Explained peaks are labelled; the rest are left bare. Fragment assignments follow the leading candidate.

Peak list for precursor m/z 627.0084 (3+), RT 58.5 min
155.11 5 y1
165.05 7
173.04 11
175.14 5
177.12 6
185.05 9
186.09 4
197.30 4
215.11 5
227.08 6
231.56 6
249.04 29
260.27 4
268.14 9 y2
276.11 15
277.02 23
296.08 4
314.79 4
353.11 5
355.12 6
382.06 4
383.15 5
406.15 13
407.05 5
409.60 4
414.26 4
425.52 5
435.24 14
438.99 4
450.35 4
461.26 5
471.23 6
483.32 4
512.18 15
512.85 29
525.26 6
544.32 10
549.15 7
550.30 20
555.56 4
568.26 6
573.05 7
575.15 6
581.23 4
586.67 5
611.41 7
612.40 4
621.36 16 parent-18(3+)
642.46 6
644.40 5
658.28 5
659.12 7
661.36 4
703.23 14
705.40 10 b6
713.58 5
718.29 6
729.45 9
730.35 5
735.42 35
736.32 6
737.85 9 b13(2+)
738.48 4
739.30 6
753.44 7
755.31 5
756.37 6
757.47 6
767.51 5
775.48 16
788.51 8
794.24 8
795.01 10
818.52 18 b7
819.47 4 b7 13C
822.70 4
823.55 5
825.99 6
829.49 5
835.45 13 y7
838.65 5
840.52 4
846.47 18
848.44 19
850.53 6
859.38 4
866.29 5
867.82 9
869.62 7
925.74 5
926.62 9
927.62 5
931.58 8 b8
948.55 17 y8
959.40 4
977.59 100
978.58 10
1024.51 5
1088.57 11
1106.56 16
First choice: DLK(+8.01)PENILLDEEGHIK(+8.01)
Estimated probability: 85%
Formula: C70[13C]12H135N17[15N]4O28
Theoretical neutral mass: 1878.0069 Da
Precursor error: -1.9 ppm
Explained intensity: 12%
Neutral mass: 1878.003 Da
Stretches of unproven order: D1-N6, D10-G13

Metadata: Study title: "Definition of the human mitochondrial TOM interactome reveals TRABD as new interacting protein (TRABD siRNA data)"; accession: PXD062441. Sample: Homo sapiens. Sample details: strain: HEK293 Flp-In T-REx; material: whole cell lysate; medium: SILAC DMEM high glucose with 10% dialyzed FBS; time: 72 h after siRNA transfection; silac mix: TRABD siRNA versus non-targeting siRNA. Proteins were digested with trypsin. Acquired on Orbitrap Ascend with HCD. The fragment scans are low resolution (about ±0.5 m/z).